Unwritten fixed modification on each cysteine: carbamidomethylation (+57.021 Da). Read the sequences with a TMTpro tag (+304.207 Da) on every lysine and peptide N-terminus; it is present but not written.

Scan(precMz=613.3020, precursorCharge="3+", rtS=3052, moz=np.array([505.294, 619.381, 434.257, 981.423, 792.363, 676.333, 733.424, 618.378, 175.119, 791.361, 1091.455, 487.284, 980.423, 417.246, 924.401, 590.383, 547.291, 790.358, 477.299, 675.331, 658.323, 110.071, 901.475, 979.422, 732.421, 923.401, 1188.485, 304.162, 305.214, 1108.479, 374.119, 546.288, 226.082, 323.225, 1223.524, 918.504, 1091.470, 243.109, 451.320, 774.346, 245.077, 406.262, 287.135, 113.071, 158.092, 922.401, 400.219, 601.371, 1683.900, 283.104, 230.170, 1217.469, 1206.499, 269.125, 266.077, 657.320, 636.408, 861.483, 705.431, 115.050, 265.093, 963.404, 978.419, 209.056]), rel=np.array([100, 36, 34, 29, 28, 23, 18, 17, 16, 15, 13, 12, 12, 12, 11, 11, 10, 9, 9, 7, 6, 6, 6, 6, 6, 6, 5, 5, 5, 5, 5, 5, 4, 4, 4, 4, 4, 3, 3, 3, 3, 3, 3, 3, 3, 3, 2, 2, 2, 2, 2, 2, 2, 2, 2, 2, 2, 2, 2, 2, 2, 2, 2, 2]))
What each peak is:
175.119: y1
304.162: y2
417.246: y3
546.288: y4
675.331: y5
790.358: y6
978.419: y8
434.257: b1
505.294: b2
618.378: b3
732.421: b4
158.092: y1-NH3
287.135: y2-NH3
400.219: y3-NH3
657.320: y5-H2O
487.284: b2-H2O
406.262: a1
477.299: a2
590.383: a3
243.109: int(NQ)
245.077: int(DE)
374.119: int(DEE)
305.214: intact tag
Call: EAINQGMDEELER 99%
Calculated mass: 1836.8848 Da | Matched intensity: 48% | Backbone bonds with an ion: 11 of 12 | Taxon: Rattus norvegicus | Neutral mass: 1836.884 Da | Order taken from the database: G6-M7

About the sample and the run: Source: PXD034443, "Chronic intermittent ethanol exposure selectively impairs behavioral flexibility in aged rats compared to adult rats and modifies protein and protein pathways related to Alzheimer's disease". The sample originates from Rattus norvegicus. The sample: material: hippocampus; time: aged (70 weeks old at start); tmt mix: ethanol gavage and water gavage rats; fraction: 1. Protein digestion was performed with trypsin. Instrument: Q Exactive HF.